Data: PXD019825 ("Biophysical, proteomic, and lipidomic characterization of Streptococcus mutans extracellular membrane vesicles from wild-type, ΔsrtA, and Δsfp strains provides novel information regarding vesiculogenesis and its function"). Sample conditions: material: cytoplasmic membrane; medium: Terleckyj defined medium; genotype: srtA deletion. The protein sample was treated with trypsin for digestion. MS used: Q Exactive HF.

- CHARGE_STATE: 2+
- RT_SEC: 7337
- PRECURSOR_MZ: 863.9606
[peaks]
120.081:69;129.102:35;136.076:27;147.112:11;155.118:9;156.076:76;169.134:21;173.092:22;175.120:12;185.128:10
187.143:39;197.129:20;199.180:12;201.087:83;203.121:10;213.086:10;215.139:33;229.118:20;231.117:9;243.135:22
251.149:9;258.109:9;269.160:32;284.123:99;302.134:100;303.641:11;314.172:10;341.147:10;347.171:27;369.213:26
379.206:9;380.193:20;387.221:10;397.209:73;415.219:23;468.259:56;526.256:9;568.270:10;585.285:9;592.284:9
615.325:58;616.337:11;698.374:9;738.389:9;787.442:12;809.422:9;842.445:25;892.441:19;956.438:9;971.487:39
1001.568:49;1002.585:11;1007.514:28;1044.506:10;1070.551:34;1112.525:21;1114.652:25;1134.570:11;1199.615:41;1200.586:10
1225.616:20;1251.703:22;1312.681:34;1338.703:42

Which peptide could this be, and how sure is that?
AETILEVENIFAQIH [0.90]

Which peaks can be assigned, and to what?
120.081 (imm. F); 156.076 (y1); 173.092 (a2); 187.143 (internal TI-CO); 197.129 (internal TI-H2O); 201.087 (b2); 215.139 (internal TI); 229.118 (internal EV); 243.135 (internal LE); 251.149 (y2-H2O); 269.160 (y2); 284.123 (b3-H2O); 302.134 (b3); 347.171 (internal FAQ); 379.206 (y3-H2O); 380.193 (y3-NH3); 387.221 (a4); 397.209 (b4-H2O); 415.219 (b4); 468.259 (y4); 615.325 (y5); 738.389 (b7-H2O); 842.445 (y7); 971.487 (y8); 1070.551 (y9); 1199.615 (y10); 1312.681 (y11)
Probable co-eluting peptide: RGELGENLENLIHITINGVATGLR (3+), giving 175.120 (y1); 787.442 (y8); 1001.568 (y10); 1112.525 (b10); 1114.652 (y11); 1225.616 (b11); 1338.703 (b12)